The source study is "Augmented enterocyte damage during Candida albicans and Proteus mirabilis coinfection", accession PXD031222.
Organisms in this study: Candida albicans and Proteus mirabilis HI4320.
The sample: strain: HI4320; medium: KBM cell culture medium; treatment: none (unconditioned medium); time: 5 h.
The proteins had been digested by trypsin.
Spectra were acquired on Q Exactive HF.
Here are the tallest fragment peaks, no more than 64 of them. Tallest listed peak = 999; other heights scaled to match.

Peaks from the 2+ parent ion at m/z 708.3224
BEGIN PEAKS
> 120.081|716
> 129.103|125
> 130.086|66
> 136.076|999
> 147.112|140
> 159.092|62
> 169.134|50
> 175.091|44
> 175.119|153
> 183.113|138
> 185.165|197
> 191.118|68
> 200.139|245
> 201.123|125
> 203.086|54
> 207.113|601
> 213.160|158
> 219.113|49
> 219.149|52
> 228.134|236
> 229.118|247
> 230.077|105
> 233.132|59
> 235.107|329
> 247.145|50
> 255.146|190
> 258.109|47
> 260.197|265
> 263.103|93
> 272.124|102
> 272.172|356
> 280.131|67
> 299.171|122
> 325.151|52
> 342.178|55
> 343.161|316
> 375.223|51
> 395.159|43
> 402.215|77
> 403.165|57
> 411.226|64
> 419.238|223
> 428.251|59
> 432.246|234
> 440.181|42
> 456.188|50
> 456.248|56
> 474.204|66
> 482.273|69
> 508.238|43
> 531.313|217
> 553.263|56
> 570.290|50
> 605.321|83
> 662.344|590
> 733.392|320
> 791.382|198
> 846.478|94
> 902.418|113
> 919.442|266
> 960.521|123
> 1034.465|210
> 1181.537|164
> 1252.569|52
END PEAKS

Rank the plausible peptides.
YAFDQEGWFPR
Estimated probability: 99%
Lower-ranked matches: -

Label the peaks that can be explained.
175.119: y1
272.172: y2
419.238: y3
605.321: y4
662.344: y5
791.382: y6
919.442: y7
1034.465: y8
1181.537: y9
1252.569: y10
235.107: b2
255.146: y2-17
402.215: y3-17
902.418: y7-17
207.113: a2
191.118: AF-28 internal
219.113: AF internal
258.109: QE internal
263.103: FD internal
120.081: Imm-F
136.076: Imm-Y
159.092: Imm-W
Looks chimeric with: LDNLNIAMVGDLK (2+), giving y1 147.112, b2 229.118, y2 260.197, b3 343.161, y3 375.223, y4 432.246, b4 456.248, y5 531.313, b5 570.290, y7 733.392, y8 846.478, y9 960.521